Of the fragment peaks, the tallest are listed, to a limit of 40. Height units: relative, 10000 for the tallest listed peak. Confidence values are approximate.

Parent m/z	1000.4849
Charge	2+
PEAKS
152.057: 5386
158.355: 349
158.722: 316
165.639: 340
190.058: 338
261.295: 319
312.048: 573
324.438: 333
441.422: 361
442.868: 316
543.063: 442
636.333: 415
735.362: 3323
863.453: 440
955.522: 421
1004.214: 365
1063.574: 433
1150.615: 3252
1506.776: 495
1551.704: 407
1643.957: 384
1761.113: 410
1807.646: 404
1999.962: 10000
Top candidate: YGSDAENISTVKPEQYAK
ID confidence: high, 90%
Modified residues: none
Molecular formula: C87H134N22O32
Monoisotopic mass: 1998.9535 Da
Matched intensity: 60%
Backbone bonds with an ion: 5 of 17
Source protein: 1-phosphatidylinositol-5-phosphate 4-kinase (ppk-2, Q9BL73)
Taxon: Caenorhabditis elegans
Order not shown by the fragments: Y1-A5, E6-I8, T10-V11, P13-K18
Marked peaks: 735.362 (y6), 863.453 (y7), 1063.574 (y9), 1150.615 (y10), 1506.776 (y13), 1999.962 (p)

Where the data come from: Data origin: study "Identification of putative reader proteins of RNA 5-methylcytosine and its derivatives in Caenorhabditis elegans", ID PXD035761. The sample analysed here came from Caenorhabditis elegans. Sample conditions: material: whole worm lysate, RNA bait pulldown; time: gravid adult; medium: NGM plates with E. coli HB101. Protein cleavage by trypsin. Which instrument? Q Exactive. Fragments with a clear isotope pattern were recalculated as singly charged ions.